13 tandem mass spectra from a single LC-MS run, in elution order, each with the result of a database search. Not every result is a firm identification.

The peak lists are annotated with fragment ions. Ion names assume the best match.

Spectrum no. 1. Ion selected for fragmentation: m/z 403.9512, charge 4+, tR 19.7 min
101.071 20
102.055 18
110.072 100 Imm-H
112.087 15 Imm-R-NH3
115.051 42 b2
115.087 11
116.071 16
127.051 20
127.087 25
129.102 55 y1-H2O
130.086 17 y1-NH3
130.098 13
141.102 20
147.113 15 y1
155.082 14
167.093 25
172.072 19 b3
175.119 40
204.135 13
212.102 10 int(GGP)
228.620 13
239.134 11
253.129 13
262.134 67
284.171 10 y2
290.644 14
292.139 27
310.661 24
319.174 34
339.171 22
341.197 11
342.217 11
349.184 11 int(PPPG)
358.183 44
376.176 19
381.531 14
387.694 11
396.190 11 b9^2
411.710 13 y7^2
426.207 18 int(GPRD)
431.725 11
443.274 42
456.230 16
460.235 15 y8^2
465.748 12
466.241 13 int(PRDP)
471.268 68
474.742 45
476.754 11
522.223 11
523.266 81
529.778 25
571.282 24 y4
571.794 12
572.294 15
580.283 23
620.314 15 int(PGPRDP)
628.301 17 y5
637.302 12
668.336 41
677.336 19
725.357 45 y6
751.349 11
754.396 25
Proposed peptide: GGGPGPRDPPPGE(cam)THK (confidence 0.35); else GGGPGPRDPPPGETH(cam)K (confidence 0.25)
Localization is not certain.

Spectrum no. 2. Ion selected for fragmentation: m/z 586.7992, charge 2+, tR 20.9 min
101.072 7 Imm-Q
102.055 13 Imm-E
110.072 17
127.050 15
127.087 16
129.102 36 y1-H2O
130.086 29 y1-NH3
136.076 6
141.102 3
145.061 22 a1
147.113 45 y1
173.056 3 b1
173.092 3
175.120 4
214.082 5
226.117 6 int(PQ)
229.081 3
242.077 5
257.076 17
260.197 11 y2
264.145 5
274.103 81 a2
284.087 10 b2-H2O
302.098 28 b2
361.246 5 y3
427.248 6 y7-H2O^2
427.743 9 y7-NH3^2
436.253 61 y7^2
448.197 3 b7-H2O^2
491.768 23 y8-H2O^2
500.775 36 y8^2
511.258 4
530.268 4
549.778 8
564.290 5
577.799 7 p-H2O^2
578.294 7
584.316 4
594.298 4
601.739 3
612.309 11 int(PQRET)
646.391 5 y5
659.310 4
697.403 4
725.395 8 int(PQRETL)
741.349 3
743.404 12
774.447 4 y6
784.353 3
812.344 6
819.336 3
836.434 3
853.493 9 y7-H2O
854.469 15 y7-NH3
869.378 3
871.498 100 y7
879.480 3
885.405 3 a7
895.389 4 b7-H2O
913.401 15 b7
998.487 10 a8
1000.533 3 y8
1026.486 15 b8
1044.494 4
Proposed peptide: (cam)-DEPQRETLK (confidence 0.45); else D(cam)EPQRETLK (confidence 0.40)
Localization is not certain.

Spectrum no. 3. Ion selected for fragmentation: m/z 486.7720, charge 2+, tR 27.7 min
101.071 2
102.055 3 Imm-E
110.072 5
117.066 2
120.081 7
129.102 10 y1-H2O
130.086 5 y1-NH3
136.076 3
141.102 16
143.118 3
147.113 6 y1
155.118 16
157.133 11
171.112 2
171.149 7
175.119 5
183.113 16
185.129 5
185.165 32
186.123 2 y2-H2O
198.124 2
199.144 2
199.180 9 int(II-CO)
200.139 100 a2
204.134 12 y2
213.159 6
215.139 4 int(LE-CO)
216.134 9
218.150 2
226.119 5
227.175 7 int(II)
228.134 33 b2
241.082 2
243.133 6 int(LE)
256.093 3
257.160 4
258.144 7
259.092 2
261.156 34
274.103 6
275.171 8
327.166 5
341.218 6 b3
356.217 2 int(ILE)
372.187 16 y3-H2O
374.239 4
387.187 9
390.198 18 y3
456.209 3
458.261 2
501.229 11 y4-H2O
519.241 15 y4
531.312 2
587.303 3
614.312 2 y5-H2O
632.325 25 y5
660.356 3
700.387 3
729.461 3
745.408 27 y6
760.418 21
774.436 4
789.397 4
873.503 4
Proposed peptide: NIILEE(cam)GK (confidence 0.75)

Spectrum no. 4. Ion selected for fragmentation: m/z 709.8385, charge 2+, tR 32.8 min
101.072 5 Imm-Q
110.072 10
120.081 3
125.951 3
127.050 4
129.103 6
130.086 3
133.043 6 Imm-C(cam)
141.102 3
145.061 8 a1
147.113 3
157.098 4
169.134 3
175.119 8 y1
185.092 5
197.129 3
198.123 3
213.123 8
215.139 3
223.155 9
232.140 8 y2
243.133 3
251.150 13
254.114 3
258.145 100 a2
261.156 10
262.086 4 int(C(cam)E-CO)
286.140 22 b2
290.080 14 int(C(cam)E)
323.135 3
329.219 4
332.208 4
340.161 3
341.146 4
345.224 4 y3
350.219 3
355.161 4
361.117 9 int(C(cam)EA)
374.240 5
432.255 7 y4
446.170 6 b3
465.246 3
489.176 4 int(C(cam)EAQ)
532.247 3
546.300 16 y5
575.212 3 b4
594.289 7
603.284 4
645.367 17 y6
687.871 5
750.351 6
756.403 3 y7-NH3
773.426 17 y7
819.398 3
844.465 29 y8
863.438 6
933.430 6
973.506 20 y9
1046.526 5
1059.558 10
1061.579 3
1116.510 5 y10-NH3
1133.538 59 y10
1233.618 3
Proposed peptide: (cam)-DIC(cam)EAQVNSLGR (confidence 0.50); else D(cam)IC(cam)EAQVNSLGR (confidence 0.20)
Localization is not certain.

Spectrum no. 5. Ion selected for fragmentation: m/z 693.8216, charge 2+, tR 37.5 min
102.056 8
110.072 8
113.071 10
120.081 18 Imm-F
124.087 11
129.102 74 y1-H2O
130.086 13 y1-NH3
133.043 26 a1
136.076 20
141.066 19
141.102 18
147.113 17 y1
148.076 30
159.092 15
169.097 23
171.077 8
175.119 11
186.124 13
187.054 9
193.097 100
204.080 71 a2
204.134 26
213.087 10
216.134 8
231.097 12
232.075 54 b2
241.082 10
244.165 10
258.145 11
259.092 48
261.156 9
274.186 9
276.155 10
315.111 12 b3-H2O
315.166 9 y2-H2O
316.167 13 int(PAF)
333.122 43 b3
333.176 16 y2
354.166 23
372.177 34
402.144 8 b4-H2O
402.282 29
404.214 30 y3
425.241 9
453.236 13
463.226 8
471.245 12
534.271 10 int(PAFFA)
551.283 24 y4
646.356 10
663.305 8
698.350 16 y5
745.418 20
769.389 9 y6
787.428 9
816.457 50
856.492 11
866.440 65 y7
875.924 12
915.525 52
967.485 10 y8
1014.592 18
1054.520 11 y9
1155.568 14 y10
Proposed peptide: C(cam)ATSTPAFFAE(cam)K (confidence 0.75)

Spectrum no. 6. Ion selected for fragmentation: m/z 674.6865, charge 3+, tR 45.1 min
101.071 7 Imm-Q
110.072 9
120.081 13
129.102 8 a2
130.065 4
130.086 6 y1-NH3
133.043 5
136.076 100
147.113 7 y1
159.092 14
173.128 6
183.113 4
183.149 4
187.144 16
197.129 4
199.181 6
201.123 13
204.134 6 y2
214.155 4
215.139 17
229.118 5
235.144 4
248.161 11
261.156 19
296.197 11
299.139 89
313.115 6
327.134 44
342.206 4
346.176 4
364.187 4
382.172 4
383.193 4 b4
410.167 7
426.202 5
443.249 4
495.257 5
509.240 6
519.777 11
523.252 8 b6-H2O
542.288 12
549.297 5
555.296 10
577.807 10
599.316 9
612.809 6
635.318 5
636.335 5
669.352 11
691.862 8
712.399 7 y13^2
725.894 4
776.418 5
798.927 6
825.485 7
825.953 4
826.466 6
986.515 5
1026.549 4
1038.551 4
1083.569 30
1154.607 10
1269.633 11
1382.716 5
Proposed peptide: GVPEASGPQNNGKQLRPSGK via the M+1 peak (confidence 0.35)

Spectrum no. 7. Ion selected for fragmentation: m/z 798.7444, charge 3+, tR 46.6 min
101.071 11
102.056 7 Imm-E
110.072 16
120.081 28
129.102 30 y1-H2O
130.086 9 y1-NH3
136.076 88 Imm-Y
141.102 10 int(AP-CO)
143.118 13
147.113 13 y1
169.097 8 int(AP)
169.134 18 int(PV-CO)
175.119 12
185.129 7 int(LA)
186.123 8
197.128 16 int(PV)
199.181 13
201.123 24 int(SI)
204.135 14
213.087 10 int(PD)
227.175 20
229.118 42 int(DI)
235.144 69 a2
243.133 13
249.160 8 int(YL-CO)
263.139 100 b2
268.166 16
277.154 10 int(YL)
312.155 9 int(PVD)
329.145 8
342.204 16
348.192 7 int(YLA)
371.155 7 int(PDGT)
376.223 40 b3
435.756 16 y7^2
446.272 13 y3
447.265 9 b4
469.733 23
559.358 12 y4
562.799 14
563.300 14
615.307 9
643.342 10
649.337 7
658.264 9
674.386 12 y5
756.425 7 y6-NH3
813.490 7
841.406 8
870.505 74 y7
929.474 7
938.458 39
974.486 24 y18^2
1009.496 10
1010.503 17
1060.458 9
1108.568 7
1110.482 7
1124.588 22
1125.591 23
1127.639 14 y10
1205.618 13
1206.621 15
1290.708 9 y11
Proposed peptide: VYLAPDGTSAEYGSIPVDINK(cam)K (confidence 0.40)

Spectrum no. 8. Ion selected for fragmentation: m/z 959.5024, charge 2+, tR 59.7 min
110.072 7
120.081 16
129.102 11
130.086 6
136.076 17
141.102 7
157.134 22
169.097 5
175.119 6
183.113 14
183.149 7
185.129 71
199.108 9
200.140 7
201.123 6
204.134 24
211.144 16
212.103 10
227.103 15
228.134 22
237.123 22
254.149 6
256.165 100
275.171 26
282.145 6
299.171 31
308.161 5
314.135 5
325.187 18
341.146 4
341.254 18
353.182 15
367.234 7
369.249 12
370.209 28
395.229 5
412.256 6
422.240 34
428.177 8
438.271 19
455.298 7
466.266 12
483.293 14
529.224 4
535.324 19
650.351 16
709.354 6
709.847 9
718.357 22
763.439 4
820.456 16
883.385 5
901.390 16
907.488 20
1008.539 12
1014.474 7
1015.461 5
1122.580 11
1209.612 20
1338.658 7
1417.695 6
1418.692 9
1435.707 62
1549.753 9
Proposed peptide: no peptide assigned

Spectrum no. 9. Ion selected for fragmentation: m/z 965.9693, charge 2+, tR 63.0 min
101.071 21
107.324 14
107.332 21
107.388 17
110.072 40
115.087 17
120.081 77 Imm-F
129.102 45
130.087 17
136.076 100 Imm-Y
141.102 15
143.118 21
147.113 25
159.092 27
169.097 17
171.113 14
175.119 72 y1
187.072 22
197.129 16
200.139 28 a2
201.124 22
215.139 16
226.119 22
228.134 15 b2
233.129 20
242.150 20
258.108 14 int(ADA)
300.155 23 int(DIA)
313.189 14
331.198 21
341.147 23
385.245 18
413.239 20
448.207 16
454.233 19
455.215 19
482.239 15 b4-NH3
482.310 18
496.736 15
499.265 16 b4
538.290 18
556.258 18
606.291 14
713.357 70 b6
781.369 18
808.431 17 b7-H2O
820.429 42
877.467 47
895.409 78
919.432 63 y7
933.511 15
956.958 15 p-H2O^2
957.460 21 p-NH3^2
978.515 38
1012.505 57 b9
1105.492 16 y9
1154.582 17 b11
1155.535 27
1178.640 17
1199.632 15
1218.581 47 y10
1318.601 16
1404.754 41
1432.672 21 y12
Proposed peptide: (cam)-GLRDVDIADAAYYFER (confidence 0.30); else GLRD(cam)VDIADAAYYFER (confidence 0.05)
Localization is not certain.

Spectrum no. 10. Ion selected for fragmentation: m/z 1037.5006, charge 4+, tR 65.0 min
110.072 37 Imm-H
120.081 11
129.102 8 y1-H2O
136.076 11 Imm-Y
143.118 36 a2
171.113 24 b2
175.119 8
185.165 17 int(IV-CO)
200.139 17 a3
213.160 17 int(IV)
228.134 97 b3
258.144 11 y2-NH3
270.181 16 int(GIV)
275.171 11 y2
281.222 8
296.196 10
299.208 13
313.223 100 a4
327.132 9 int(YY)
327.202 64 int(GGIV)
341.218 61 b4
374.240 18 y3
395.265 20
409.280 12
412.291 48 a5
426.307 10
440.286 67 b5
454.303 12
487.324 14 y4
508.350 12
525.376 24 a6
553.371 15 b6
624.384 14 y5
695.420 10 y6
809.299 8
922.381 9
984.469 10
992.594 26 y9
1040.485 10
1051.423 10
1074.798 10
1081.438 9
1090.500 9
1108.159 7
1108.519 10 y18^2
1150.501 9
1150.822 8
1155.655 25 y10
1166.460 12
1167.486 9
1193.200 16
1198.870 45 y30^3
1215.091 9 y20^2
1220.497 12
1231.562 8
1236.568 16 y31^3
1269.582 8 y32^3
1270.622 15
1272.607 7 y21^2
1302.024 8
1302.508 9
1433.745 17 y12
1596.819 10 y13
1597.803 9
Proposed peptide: LGGIVLPNDGQC(cam)HLEN(deam)NVYTMSHYYDYPSIAHLVQK (confidence 0.45); else LGGIVLPNDGQC(cam)HLENN(deam)VYTMSHYYDYPSIAHLVQK (confidence 0.20); else LGGIVLPN(deam)DGQC(cam)HLENNVYTMSHYYDYPSIAHLVQK (confidence 0.10); else LGGIVLPNDGQC(cam)HLENNVYTMSHYYDYPSIAHLVQK via the M+1 peak (confidence 0.10)
Taxon: Mus musculus

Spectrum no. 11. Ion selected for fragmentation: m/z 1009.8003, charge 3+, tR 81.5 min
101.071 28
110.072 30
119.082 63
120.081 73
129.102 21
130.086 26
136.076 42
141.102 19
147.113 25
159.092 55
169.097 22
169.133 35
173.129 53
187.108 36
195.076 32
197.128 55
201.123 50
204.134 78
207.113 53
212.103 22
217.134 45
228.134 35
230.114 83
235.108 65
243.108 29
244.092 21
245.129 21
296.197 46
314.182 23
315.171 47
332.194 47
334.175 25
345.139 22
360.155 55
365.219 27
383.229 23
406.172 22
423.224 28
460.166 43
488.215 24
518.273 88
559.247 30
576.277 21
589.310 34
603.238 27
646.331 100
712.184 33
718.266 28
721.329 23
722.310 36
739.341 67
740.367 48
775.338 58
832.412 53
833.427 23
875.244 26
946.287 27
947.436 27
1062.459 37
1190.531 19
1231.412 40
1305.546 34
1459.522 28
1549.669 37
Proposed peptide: unassigned

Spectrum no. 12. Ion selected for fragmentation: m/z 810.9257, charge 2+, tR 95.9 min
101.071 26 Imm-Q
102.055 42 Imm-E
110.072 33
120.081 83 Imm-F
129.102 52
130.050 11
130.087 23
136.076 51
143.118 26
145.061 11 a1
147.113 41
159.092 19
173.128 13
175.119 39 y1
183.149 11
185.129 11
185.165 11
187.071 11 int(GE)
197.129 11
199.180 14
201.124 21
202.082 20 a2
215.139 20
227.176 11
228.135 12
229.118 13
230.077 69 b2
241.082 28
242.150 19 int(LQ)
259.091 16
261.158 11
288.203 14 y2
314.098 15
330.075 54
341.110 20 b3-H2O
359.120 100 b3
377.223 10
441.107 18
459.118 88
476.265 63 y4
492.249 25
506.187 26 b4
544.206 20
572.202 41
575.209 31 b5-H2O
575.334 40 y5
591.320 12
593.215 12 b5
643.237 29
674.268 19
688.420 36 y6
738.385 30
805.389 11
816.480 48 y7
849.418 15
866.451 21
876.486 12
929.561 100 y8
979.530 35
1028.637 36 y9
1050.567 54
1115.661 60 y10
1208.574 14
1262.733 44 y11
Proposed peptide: (cam)-DGEFSVLQLVGMLR (confidence 0.55); else D(cam)GEFSVLQLVGMLR (confidence 0.15)
Localization is not certain.

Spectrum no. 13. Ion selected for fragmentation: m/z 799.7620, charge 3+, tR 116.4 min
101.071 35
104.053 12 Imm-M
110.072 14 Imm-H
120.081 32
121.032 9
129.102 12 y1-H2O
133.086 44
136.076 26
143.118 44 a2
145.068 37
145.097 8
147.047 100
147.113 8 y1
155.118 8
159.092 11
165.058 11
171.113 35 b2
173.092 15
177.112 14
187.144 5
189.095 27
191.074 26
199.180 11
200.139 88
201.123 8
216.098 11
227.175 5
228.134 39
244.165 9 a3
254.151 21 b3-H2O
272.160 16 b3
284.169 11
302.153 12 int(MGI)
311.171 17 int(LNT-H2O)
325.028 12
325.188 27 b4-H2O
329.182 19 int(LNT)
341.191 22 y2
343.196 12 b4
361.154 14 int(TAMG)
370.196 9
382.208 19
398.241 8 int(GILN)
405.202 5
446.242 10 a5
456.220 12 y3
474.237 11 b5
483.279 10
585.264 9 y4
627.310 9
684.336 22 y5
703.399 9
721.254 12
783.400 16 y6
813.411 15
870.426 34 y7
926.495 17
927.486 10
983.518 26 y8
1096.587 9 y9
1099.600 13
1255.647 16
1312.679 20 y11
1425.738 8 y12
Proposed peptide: AVTAMGILNTIDTLLSVVEDH(cam)K (confidence 0.65); else AVTAMGILNTIDTLLSVVED(cam)HK (confidence 0.10)
Localization is not certain.

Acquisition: Species listed for the study: Homo sapiens and Mus musculus. Sample conditions: strain: 4T1 (breast cancer cell line); material: exosomes from cell culture supernatant; extract: sequential ultracentrifugation, tryptic digest. Digestion protease: trypsin. Ions fragmented via HCD.